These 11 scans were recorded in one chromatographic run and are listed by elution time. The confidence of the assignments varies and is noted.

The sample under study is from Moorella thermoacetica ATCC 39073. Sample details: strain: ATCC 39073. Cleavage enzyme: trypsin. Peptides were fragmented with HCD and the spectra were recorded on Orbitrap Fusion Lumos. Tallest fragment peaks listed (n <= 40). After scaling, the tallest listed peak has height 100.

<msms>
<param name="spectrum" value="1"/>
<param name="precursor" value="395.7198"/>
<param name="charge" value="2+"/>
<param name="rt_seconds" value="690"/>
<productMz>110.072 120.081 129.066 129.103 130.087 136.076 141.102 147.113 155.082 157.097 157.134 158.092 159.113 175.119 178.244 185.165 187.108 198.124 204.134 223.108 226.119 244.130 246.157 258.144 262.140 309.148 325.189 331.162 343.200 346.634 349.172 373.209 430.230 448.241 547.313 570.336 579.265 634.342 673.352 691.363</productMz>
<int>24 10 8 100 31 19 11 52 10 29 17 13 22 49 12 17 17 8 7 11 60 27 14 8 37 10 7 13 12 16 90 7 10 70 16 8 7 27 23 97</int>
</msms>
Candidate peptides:
1. VGSVVSDK: 0.99
Error: +2.3 ppm
Order not fixed by the main ion series: none
Peak annotations: 129.10 [a2], 130.09 [y1-NH3], 147.11 [y1], 157.10 [b2], 159.11 [int(SV-CO)], 187.11 [int(SV)], 226.12 [b3-H2O], 244.13 [b3], 262.14 [y2], 325.19 [b4-H2O], 331.16 [y3-H2O], 343.20 [b4], 349.17 [y3], 373.21 [int(SVVS)], 430.23 [y4-H2O], 448.24 [y4], 547.31 [y5], 634.34 [y6], 673.35 [y7-H2O], 691.36 [y7]

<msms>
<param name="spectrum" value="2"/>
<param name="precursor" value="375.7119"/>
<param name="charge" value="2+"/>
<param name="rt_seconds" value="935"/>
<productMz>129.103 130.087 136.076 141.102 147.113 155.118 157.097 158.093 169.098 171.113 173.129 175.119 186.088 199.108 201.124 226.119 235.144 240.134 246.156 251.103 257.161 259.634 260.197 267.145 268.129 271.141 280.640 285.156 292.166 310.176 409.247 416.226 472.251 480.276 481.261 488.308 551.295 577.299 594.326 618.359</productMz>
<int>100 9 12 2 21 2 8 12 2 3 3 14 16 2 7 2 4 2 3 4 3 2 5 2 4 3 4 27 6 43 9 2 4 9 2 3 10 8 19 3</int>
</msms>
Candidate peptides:
1. GVNAVYK: 0.99
Error: +2.7 ppm
Order not fixed by the main ion series: G1-V2
Peak annotations: 129.10 [a2], 130.09 [y1-NH3], 136.08 [Imm-Y], 147.11 [y1], 157.10 [b2], 158.09 [int(NA-CO)], 171.11 [int(AV)], 186.09 [int(NA)], 271.14 [b3], 285.16 [int(VNA)], 292.17 [y2-H2O], 310.18 [y2], 409.25 [y3], 577.30 [y5-NH3], 594.33 [y5]

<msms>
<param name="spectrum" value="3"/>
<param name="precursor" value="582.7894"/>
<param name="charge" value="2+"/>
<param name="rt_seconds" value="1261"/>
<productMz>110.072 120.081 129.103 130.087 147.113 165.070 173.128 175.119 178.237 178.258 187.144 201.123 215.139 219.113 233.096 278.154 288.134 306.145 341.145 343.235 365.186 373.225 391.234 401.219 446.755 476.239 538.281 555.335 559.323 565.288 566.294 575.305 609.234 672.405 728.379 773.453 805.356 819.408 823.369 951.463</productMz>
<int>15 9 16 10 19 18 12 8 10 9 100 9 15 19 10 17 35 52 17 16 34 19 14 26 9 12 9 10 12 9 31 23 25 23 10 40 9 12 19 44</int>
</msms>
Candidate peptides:
1. STTFSPYHPK: 0.60
Peak annotations: 110.07 [Imm-H], 120.08 [Imm-F], 129.10 [y1-H2O], 130.09 [y1-NH3], 147.11 [y1], 728.38 [y6]

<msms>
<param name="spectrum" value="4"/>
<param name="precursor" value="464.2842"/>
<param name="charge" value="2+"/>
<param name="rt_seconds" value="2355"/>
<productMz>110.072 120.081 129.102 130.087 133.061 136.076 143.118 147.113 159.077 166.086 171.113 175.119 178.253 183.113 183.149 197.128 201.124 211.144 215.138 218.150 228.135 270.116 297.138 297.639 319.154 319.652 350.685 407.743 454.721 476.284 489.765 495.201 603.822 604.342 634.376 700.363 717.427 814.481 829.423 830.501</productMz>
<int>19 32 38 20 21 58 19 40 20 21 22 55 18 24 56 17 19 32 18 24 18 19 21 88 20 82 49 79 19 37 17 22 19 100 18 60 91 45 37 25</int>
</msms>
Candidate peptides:
1. LPLQTSLR: 0.99
Error: -1.2 ppm
Order not fixed by the main ion series: T5-L7
Peak annotations: 175.12 [y1], 183.15 [a2], 211.14 [b2], 407.74 [y7²⁺], 476.28 [y4], 604.34 [y5], 717.43 [y6], 814.48 [y7]

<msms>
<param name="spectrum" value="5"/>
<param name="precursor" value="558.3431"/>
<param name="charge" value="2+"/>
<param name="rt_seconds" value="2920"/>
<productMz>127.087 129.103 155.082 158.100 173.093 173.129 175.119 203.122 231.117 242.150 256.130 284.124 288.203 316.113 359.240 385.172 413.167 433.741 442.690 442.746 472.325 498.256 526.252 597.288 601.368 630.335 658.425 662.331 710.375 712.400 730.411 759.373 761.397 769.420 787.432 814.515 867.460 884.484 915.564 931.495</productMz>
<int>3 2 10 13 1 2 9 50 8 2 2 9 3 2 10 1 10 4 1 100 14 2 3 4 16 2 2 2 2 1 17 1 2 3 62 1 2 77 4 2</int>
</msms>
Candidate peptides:
1. TVTGVIVTAVR: 0.90
Error: +0.6 ppm
Order not fixed by the main ion series: T1-V2, G4-V5, I6-V10
Peak annotations: 173.13 [a2], 175.12 [y1], 658.43 [y6], 814.52 [y8], 915.56 [y9]
Further peaks fit a co-eluting peptide: MVPGEEIAIR, charge 2, m/z 557.80; its peaks: 231.12 [b2], 288.20 [y2], 359.24 [y3], 472.33 [y4], 601.37 [y5], 730.41 [y6], 787.43 [y7], 884.48 [y8]

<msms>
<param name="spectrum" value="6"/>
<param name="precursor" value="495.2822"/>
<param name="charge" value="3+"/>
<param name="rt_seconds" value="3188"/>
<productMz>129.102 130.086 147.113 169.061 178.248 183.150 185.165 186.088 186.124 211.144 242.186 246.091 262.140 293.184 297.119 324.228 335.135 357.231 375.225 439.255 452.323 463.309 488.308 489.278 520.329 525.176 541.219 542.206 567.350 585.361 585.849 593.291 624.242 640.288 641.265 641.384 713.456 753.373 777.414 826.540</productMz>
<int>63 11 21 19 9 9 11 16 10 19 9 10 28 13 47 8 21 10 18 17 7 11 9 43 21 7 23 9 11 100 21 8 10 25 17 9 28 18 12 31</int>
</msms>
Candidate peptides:
1. QGQMNVLKPLIDK: 0.99
Error: +1.3 ppm
Order not fixed by the main ion series: Q1-G2
Peak annotations: 129.10 [y1-H2O], 130.09 [y1-NH3], 147.11 [y1], 169.06 [b2-NH3], 183.15 [int(PL-CO)], 186.09 [b2], 211.14 [int(PL)], 242.19 [int(LK)], 246.09 [int(MN)], 262.14 [y2], 293.18 [y5²⁺], 297.12 [b3-NH3], 324.23 [int(PLI)], 357.23 [y6²⁺], 375.23 [y3], 439.26 [int(PLID)], 452.32 [int(LKPL)], 463.31 [y8²⁺], 488.31 [y4], 489.28 [precursor-H2O³⁺], 520.33 [y9²⁺], 541.22 [b5-H2O], 542.21 [b5-NH3], 567.35 [y5-H2O], 585.36 [y5], 585.85 [y10²⁺], 640.29 [b6-H2O], 713.46 [y6], 753.37 [b7-H2O], 826.54 [y7]

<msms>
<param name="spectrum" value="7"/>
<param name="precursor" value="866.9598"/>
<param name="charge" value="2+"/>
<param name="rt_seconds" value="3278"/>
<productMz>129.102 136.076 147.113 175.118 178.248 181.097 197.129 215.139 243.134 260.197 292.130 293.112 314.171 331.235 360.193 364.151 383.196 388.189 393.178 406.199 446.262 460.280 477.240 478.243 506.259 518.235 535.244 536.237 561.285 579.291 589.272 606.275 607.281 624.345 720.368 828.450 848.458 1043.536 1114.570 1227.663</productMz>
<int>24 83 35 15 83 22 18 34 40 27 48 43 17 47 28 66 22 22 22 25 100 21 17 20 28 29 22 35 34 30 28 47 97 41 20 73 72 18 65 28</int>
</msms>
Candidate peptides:
1. ITYQIANTPAVDPTTK: 0.99
Error: +0.4 ppm
Order not fixed by the main ion series: I1-T2, Y3-Q4, N7-T8, P9-V11, P13-T15
Peak annotations: 129.10 [y1-H2O], 136.08 [Imm-Y], 147.11 [y1], 197.13 [b2-H2O], 215.14 [b2], 360.19 [b3-H2O], 393.18 [int(TYQ)], 446.26 [y4], 506.26 [b4], 561.29 [y5], 828.45 [y8], 1043.54 [y10], 1114.57 [y11], 1227.66 [y12]

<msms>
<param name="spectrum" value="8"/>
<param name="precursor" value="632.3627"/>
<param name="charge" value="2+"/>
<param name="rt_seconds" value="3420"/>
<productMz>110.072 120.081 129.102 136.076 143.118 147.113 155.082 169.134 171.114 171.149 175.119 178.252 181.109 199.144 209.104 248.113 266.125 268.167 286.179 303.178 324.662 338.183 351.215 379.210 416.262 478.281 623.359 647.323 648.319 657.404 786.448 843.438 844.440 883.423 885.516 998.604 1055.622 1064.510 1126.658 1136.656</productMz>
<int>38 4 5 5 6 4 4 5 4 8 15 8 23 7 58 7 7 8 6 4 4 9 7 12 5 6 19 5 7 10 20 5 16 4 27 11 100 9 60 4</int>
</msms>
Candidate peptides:
1. HAGLVEQILQR: 0.99
Error: +1.1 ppm
Order not fixed by the main ion series: Q7-I8
Peak annotations: 110.07 [Imm-H], 143.12 [int(GL-CO)], 171.11 [int(GL)], 175.12 [y1], 181.11 [a2], 209.10 [b2], 248.11 [b3-H2O], 266.13 [b3], 303.18 [y2], 351.22 [a4], 379.21 [b4], 416.26 [y3], 478.28 [b5], 623.36 [precursor-H2O²⁺], 657.40 [y5], 786.45 [y6], 885.52 [y7], 998.60 [y8], 1055.62 [y9], 1126.66 [y10]

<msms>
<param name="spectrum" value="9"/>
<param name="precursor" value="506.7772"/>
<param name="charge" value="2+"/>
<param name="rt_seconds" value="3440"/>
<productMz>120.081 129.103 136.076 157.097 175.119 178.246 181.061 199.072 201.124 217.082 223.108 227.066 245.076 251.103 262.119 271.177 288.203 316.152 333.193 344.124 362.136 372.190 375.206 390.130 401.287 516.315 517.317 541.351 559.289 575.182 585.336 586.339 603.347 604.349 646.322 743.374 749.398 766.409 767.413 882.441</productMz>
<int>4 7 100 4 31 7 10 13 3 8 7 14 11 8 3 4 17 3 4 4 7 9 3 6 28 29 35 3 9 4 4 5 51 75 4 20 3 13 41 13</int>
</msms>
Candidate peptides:
1. GVLPSPEWK: 0.90
Error: +0.9 ppm
Order not fixed by the main ion series: G1-V2, P6-E7, W8-K9
Peak annotations: 129.10 [a2], 157.10 [b2], 333.19 [y2], 372.19 [y6²⁺], 559.29 [y4], 646.32 [y5], 743.37 [y6]
Further peaks fit a co-eluting peptide: EDYSDLIR, charge 2, m/z 505.74; its peaks: 175.12 [y1], 245.08 [b2], 288.20 [y2], 401.29 [y3], 516.32 [y4], 603.35 [y5], 766.41 [y6]

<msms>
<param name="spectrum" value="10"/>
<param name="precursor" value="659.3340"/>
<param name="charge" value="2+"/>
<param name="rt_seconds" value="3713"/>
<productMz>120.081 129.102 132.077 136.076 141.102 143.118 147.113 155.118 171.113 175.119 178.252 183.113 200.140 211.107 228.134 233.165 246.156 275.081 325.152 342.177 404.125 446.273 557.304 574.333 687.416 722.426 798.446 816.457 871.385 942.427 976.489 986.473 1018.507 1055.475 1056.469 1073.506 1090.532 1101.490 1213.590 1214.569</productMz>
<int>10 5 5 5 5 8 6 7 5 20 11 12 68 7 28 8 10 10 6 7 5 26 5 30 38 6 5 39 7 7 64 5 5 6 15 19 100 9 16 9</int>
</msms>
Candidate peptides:
1. NLNC[+57.0215]ELQSLAR: 0.99
Error: +2.1 ppm
Order not fixed by the main ion series: N1-L2, S8-L9
Peak annotations: 175.12 [y1], 200.14 [a2], 211.11 [b2-NH3], 228.13 [b2], 246.16 [y2], 275.08 [int(NC[+57.0215])], 325.15 [b3-NH3], 342.18 [b3], 404.13 [int(NC[+57.0215]E)], 446.27 [y4], 557.30 [y5-NH3], 574.33 [y5], 687.42 [y6], 798.45 [y7-H2O], 816.46 [y7], 976.49 [y8], 1055.48 [b9-NH3], 1073.51 [y9-NH3], 1090.53 [y9]

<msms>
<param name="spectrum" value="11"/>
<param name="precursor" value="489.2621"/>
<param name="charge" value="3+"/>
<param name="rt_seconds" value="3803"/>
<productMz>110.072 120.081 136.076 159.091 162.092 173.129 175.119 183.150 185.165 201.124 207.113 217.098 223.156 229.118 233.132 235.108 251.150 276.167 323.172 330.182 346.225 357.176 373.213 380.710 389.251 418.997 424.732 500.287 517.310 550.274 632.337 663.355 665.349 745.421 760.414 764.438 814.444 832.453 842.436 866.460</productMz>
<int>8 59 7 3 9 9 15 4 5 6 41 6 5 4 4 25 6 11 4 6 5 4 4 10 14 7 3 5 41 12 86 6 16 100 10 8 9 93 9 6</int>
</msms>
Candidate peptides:
1. M[+15.9949]LLWQLPQQHR: 0.50
Peak annotations: 110.07 [Imm-H], 159.09 [Imm-W], 175.12 [y1], 233.13 [a2], 665.35 [y5]